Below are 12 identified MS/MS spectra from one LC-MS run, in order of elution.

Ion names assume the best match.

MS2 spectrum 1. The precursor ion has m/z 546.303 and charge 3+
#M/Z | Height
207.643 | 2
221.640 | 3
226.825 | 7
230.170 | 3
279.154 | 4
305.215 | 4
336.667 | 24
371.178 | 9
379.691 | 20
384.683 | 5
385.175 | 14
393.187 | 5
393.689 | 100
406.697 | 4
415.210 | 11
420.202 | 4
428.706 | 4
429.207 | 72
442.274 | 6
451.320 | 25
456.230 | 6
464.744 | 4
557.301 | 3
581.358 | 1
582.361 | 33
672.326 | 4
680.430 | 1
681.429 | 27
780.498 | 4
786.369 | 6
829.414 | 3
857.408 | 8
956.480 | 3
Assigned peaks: {"b1++": 221.640, "b2++": 279.154, "tag ion": 305.215, "b3++": 336.667, "b4-H2O++": 384.683, "b4-NH3++": 385.175, "b4++": 393.689, "b5-H2O++": 420.202, "b5++": 429.207, "b1": 442.274, "y1": 451.320, "b2": 557.301, "y2": 582.361, "b3": 672.326, "y3": 681.429, "y4": 780.498, "b4": 786.369, "a5": 829.414, "b5": 857.408, "b6": 956.480}
Peptide: (tmtpro)-HDDNAVVMK(tmtpro), probability 0.99
Bonds covered: 8 of 8 | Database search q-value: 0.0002 | Protein match: Cis/trans isomerase (cti, Q6MMH8)

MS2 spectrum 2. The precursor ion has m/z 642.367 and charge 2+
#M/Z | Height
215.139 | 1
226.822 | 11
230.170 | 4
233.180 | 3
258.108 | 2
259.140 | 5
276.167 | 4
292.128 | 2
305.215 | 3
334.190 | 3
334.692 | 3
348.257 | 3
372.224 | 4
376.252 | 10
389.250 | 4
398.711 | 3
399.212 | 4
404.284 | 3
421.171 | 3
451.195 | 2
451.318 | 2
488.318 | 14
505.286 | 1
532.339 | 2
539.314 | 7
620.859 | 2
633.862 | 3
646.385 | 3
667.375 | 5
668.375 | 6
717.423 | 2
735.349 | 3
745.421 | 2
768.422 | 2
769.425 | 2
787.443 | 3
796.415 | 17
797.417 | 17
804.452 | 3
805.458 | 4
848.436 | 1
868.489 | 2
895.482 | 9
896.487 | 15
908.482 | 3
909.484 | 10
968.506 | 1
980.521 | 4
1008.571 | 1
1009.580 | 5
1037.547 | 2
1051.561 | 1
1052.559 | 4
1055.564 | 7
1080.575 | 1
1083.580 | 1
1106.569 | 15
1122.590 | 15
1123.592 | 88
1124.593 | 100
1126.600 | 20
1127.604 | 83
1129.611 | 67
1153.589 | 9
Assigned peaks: {"y2-NH3": 259.140, "y2": 276.167, "tag ion": 305.215, "a1": 348.257, "y3-NH3": 372.224, "b1": 376.252, "y3": 389.250, "y4": 488.318, "b2": 539.314, "b3": 667.375, "y6": 745.421, "a4": 768.422, "b4": 796.415, "b4 13C": 797.417, "b5": 895.482, "y7": 908.482, "b6": 1008.571}
Peptide: (tmtpro)-AYQEVITR, probability 0.90
Bonds covered: 6 of 7 | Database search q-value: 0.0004 | Protein match: Apolipoprotein N-acyltransferase (lnt, P61032)

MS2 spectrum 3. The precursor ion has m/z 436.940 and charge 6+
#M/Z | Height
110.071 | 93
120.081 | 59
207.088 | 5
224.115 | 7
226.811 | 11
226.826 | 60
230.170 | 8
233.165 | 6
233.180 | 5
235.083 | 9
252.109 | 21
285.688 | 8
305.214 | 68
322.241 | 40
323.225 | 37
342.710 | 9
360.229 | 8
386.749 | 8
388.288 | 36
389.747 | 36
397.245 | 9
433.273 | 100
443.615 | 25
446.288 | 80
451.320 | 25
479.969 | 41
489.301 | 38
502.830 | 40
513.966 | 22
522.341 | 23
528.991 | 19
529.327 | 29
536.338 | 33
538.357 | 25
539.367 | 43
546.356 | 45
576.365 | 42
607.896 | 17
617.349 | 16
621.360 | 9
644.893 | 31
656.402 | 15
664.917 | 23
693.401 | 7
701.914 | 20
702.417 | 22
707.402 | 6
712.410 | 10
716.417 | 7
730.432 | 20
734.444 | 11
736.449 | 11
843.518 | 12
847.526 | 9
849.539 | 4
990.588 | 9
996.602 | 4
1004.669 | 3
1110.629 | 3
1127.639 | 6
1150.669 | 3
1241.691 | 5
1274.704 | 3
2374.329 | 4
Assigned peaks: {"H immonium": 110.071, "F immonium": 120.081, "internal HN-CO": 224.115, "internal HN": 252.109, "tag ion": 305.214, "y4++": 389.747, "b1": 433.273, "b6+++": 443.615, "y5++": 446.288, "b7+++": 489.301, "y6++": 502.830, "y10+++": 513.966, "b2-NH3": 529.327, "b4++": 539.367, "b2": 546.356, "y7++": 576.365, "b5++": 607.896, "y8++": 644.893, "b6-NH3++": 656.402, "b6++": 664.917, "y9-NH3++": 693.401, "y9++": 701.914, "y9++ 13C": 702.417, "b12-H2O++": 996.602}
Peptide: (tmtpro)-QLVK(tmtpro)HNHFLLNGK(tmtpro)R, probability 0.98
Bonds covered: 9 of 13 | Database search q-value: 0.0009 | Protein match: Small ribosomal subunit protein uS4A (rpsD1, Q6MJ35)

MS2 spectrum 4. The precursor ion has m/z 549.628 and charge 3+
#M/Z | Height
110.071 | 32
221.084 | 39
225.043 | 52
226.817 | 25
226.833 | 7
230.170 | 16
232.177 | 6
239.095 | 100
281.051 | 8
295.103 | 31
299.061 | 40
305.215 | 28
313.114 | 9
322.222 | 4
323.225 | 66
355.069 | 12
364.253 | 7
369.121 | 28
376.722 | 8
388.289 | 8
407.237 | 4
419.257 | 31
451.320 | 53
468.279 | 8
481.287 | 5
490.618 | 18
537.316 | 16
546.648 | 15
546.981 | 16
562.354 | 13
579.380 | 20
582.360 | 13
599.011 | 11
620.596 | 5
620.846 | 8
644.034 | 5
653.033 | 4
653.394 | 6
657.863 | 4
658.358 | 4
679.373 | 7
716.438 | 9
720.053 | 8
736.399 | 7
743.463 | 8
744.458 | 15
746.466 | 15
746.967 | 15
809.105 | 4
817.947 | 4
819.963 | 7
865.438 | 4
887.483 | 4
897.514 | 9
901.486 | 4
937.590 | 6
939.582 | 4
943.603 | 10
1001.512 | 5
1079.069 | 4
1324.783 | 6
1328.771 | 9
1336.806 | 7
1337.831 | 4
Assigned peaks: {"tag ion": 305.215, "b1": 419.257, "y1": 451.320, "y2": 582.360, "y3": 653.394, "b3": 679.373, "b4": 736.399, "b5": 865.438}
Peptide: (tmtpro)-NPYGEEAMK(tmtpro), probability 0.90
Bonds covered: 7 of 8 | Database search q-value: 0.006 | Protein match: Putative lipoprotein (Bd0296, Q6MR05)

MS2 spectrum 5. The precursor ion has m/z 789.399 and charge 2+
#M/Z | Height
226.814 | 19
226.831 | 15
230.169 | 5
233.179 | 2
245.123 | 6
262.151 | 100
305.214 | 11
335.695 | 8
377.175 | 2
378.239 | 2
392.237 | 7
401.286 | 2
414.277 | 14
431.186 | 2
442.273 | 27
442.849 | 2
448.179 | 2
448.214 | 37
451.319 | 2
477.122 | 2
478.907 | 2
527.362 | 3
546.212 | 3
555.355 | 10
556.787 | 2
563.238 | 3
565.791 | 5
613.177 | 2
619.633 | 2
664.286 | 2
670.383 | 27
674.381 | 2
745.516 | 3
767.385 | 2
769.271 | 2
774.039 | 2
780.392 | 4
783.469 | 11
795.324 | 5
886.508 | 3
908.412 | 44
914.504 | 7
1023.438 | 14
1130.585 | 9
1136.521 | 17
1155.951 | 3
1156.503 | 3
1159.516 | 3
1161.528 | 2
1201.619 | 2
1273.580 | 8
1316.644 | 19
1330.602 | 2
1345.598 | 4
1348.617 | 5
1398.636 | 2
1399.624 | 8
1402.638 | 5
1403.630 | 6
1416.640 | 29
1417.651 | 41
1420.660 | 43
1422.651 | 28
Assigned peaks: {"y2-NH3": 245.123, "y2": 262.151, "tag ion": 305.214, "y3": 377.175, "a1": 414.277, "y4-NH3": 431.186, "b1": 442.273, "y4": 448.214, "a2": 527.362, "y5-NH3": 546.212, "b2": 555.355, "b7-H2O++": 556.787, "y5": 563.238, "b7++": 565.791, "y6": 664.286, "b3": 670.383, "prec-H2O++": 780.392, "b4": 783.469, "y7": 795.324, "a5": 886.508, "y8": 908.412, "b5": 914.504, "y9": 1023.438, "b7": 1130.585, "y10": 1136.521, "b8": 1201.619, "b9": 1316.644}
Peptide: (tmtpro)-HLDLMTDADSR, probability 0.99
Bonds covered: 9 of 10 | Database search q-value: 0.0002 | Protein match: Lysine--tRNA ligase (lysS, Q6MKP9)

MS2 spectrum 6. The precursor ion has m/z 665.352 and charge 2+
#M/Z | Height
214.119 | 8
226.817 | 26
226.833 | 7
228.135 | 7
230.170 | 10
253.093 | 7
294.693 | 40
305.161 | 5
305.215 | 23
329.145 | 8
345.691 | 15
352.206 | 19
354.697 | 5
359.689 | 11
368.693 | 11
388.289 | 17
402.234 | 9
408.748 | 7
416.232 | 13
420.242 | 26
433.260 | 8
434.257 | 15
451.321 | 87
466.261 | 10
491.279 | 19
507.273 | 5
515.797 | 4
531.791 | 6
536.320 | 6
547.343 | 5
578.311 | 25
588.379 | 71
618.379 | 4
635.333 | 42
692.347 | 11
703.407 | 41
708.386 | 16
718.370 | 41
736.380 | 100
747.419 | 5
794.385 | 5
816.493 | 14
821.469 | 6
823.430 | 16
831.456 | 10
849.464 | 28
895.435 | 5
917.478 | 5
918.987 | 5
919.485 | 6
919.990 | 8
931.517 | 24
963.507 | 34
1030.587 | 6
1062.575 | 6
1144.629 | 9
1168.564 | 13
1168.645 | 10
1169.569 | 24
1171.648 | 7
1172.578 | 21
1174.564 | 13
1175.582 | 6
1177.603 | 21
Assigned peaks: {"y2-NH3": 305.161, "tag ion": 305.215, "b2": 507.273, "y4": 536.320, "b3": 578.311, "b5": 794.385, "y7": 823.430, "b6": 895.435}
Peptide: (tmtpro)-SDASETLFR, probability 0.90
Bonds covered: 4 of 8 | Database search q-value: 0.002 | Protein match: Endonuclease MutS2 (mutS, Q6MNH7)
Looks chimeric with: (tmtpro)-DASGTINVDIDHK(tmtpro)/3 at m/z 665.03, with y1 451.321, b2 491.279, y2 588.379, b4 635.333, y3 703.407, b5 736.380, y4 816.493, b6 849.464, y5 931.517, b7 963.507, y6 1030.587, b8 1062.575, y7 1144.629, b9 1177.603

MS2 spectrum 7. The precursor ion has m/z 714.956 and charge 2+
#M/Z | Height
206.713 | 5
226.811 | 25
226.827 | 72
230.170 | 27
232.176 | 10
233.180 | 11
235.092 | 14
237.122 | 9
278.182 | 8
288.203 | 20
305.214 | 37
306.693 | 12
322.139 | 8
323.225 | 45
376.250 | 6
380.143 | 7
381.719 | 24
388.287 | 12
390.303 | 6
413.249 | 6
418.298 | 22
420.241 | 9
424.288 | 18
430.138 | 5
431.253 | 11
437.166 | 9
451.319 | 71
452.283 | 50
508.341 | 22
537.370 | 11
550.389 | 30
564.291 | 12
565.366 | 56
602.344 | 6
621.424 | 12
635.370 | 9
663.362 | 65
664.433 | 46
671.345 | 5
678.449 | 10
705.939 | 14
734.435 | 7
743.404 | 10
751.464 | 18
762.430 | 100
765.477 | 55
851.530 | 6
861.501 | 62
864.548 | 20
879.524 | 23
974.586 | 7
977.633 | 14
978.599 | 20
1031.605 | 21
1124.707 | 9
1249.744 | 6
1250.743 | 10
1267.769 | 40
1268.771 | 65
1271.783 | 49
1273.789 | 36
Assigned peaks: {"tag ion": 305.214, "a1": 424.288, "y1": 451.319, "b1": 452.283, "a2": 537.370, "y2": 550.389, "b2": 565.366, "b3": 664.433, "y3": 678.449, "b4": 751.464, "y4": 765.477, "a5": 851.530, "y5": 864.548, "b5": 879.524, "y6": 977.633, "b6": 978.599}
Peptide: (tmtpro)-FLVSQVK(tmtpro), probability 0.99
Bonds covered: 6 of 6 | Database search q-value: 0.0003 | Protein match: NAD kinase (nadK, Q6MII5)

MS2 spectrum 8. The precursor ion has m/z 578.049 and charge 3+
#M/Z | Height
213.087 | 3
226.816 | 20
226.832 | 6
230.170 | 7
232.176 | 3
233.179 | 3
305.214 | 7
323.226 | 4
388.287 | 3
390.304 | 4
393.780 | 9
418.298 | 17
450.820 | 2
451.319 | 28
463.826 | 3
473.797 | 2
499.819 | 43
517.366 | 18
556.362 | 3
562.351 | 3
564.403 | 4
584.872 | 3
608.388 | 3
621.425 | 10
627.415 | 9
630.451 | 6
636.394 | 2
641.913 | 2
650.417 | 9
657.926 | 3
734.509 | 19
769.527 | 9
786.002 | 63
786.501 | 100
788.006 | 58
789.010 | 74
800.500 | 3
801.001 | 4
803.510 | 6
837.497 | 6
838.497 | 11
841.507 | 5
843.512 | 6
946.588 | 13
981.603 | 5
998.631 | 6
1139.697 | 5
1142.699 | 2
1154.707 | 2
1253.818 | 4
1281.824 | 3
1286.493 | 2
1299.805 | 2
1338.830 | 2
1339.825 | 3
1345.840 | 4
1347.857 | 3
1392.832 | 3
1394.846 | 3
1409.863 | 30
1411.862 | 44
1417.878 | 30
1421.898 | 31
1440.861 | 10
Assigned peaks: {"tag ion": 305.214, "a1": 390.304, "b4++": 393.780, "b1": 418.298, "y1": 451.319, "y6++": 473.797, "b6++": 499.819, "b2": 517.366, "b7++": 556.362, "y2": 564.403, "b8++": 584.872, "y8++": 608.388, "y3": 621.425, "b3": 630.451, "y9++": 657.926, "y4": 734.509, "b4-NH3": 769.527, "y6": 946.588, "b6-NH3": 981.603, "b6": 998.631, "a9": 1253.818, "b9": 1281.824}
Peptide: (tmtpro)-IVIRPDLGIK(tmtpro), probability 0.99
Bonds covered: 8 of 9 | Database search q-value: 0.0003 | Protein match: Putative solute-binding periplasmic protein of ABC transport (ssuA, Q6MJM3)

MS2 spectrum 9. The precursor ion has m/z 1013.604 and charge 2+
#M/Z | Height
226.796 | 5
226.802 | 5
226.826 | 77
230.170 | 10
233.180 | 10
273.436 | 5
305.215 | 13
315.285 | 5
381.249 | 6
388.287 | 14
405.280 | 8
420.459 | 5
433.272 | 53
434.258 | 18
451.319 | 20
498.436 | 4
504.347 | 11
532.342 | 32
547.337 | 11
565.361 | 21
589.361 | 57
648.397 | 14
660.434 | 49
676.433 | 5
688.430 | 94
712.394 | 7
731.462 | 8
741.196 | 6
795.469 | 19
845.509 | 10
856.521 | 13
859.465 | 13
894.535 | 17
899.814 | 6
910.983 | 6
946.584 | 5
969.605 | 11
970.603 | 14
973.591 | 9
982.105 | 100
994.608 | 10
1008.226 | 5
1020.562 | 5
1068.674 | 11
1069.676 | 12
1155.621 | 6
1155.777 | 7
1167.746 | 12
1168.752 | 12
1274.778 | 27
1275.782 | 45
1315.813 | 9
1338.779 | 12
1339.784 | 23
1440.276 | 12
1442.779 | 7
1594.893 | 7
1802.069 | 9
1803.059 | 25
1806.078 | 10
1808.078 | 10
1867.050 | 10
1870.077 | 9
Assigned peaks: {"tag ion": 305.215, "internal VPAL": 381.249, "a1": 405.280, "b1": 433.272, "y1": 451.319, "a2": 504.347, "b2": 532.342, "y2": 565.361, "b3": 589.361, "y3-CH4SO": 648.397, "a4": 660.434, "b4": 688.430, "y3": 712.394, "y4-CH4SO": 795.469, "b6": 856.521, "y4": 859.465, "y5-CH4SO": 894.535, "b7": 969.605, "b8": 1068.674, "b8 13C": 1069.676, "b9": 1167.746, "b9 13C": 1168.752, "y9-CH4SO": 1274.778, "y9": 1338.779}
Peptide: (tmtpro)-QVGVPALVVFM(ox)NK(tmtpro), probability 0.99
Bonds covered: 11 of 12 | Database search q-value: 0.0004 | Protein match: Elongation factor Tu (tuf, Q6MJ00)

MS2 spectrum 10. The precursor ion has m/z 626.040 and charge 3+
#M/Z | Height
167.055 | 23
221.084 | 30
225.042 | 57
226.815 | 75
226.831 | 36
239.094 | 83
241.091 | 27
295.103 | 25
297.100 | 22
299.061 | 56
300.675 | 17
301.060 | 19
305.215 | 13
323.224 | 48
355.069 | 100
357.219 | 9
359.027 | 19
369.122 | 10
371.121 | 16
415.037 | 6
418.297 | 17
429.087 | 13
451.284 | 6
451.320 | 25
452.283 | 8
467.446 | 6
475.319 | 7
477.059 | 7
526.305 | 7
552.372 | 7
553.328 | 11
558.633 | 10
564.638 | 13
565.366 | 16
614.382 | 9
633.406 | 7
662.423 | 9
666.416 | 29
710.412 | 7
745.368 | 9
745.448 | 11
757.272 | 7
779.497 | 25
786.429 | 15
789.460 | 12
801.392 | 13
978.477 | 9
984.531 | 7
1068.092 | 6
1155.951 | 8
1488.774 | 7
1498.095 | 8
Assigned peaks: {"tag ion": 305.215, "y1": 451.320, "b1": 452.283, "b2": 553.328, "y2": 614.382, "b3": 666.416, "b4": 779.497, "y4": 786.429, "y6": 984.531}
Peptide: (tmtpro)-FTLILPTGDYK(tmtpro), probability 0.90
Bonds covered: 8 of 10 | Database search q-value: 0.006 | Protein match: Transporter (Bd0260, Q6MR39)

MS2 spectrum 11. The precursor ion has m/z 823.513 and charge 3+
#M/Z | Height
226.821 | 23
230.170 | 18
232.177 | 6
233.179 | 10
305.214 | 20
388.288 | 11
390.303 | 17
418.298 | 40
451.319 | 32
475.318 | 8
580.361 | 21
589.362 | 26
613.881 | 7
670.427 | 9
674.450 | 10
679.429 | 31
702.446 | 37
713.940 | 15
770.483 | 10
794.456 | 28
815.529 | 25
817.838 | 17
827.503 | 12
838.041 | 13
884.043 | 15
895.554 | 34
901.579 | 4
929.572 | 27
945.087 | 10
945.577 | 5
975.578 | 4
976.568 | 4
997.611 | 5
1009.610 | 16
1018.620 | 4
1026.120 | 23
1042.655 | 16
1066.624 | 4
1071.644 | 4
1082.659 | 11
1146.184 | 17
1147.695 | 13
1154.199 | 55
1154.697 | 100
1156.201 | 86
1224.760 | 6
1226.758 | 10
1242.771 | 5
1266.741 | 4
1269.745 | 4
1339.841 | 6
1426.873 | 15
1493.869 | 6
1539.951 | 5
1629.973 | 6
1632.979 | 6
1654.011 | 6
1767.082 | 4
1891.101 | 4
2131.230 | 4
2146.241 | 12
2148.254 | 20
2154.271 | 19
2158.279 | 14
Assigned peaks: {"tag ion": 305.214, "a1": 390.303, "b1": 418.298, "y1": 451.319, "b2": 475.318, "y2": 580.361, "b3": 589.362, "y5++": 613.881, "y6++": 670.427, "a4": 674.450, "y3": 679.429, "b4": 702.446, "y7++": 713.940, "y8++": 770.483, "y4": 794.456, "b5": 815.529, "prec-NH3+++": 817.838, "y9++": 827.503, "b10++": 838.041, "y10++": 884.043, "b11++": 895.554, "a6": 901.579, "b6": 929.572, "b12++": 945.087, "y12++": 997.611, "b13++": 1009.610, "y13++": 1026.120, "b7": 1042.655, "b9-H2O": 1224.760, "y5": 1226.758, "b9": 1242.771, "y6": 1339.841, "y7": 1426.873, "y8": 1539.951, "y9": 1654.011, "y10": 1767.082}
Peptide: (tmtpro)-IGNLLNLSLK(tmtpro)DVEK(tmtpro), probability 0.99
Bonds covered: 13 of 13 | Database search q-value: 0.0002 | Protein match: DNA-directed RNA polymerase subunit beta' (rpoC, Q6MJ10)

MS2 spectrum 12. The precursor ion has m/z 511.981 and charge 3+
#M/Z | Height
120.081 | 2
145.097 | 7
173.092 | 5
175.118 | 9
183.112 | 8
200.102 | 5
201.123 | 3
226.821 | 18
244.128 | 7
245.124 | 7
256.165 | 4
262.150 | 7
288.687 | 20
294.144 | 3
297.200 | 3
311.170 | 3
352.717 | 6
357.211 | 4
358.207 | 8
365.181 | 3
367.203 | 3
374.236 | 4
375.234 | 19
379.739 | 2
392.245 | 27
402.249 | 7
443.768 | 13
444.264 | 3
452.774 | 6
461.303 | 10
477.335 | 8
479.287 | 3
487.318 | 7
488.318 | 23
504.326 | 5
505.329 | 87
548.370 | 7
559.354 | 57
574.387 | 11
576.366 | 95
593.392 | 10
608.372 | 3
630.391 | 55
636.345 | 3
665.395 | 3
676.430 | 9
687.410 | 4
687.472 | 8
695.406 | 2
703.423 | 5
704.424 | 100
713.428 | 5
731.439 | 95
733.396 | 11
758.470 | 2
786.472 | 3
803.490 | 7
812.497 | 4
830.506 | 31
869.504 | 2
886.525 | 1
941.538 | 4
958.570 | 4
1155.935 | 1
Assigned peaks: {"internal TA-CO": 145.097, "internal TA": 173.092, "y1": 175.118, "internal VT-H2O": 183.112, "internal AQ": 200.102, "internal VT": 201.123, "internal TAA": 244.128, "y2-NH3": 245.124, "internal AAL": 256.165, "y2": 262.150, "internal TAAL": 357.211, "y3-NH3": 358.207, "y3": 375.234, "b1": 392.245, "a2": 477.335, "b2-H2O": 487.318, "y4": 488.318, "b2": 505.329, "a3": 548.370, "y5": 559.354, "b3": 576.366, "y6": 630.391, "a4": 676.430, "b4": 704.424, "y7-H2O": 713.428, "y7": 731.439, "b5-NH3": 786.472, "b5": 803.490, "y8-H2O": 812.497, "y8": 830.506, "b6-H2O": 886.525, "y9-NH3": 941.538, "y9": 958.570}
Peptide: (tmtpro)-SLAQVTAALLSR, probability 0.99
Bonds covered: 11 of 11 | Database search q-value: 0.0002 | Protein match: Phosphate-specific transport system accessory protein PhoU (phoU, Q6MP49)

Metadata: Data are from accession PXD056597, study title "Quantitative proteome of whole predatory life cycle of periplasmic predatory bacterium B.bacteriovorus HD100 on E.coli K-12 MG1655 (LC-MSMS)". organism=Bdellovibrio bacteriovorus HD100. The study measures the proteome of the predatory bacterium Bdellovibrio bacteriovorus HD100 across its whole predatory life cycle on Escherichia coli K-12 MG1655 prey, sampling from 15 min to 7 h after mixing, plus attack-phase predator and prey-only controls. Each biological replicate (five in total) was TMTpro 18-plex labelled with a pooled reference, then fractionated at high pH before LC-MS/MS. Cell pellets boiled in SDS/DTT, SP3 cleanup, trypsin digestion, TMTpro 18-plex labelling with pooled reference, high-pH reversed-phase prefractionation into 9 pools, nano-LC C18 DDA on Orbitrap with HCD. Conditions of this sample: strain: HD100 and K-12 MG1655; material: cell pellet; genotype: wild type; medium: Ca/HEPES buffer. The peptides come from proteins digested with trypsin. The instrument in this experiment was Orbitrap Fusion Lumos.